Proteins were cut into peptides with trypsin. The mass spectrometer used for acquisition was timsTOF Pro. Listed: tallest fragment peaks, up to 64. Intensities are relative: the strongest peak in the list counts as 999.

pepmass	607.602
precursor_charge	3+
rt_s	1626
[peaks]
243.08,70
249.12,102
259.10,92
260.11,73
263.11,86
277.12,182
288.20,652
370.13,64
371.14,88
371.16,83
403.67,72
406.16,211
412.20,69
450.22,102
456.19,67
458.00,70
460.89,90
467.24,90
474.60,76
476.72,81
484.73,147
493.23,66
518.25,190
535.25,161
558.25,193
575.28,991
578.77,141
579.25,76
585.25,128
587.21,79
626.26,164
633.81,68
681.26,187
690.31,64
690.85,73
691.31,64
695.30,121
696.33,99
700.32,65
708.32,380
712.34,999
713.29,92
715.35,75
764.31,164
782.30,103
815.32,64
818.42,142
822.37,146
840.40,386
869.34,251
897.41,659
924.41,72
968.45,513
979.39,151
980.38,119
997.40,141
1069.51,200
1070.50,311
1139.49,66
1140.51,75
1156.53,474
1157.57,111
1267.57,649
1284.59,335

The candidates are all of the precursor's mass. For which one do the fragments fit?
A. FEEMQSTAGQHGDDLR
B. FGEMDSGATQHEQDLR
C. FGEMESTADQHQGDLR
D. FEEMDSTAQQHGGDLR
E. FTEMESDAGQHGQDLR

Candidate A, FEEMQSTAGQHGDDLR. Matched b and y ions: 16 for A, 1 for B, 5 for C, 5 for D and 2 for E.

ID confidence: 0.99
Explained peaks: a2 at 249.12, int(MQ) at 260.11, b2 at 277.12, y2 at 288.20, b3 at 406.16, y7-NH3++ at 412.20, y9++ at 484.73, y4 at 518.25, y10++ at 535.25, y5-NH3 at 558.25, y5 at 575.28, y11++ at 578.77, y6-NH3 at 695.30, y13++ at 708.32, y6 at 712.34, b15-NH3++ at 815.32, y7 at 840.40, y8 at 897.41, y9 at 968.45, y10 at 1069.51, y11-NH3 at 1139.49, y11 at 1156.53, y12-NH3 at 1267.57, y12 at 1284.59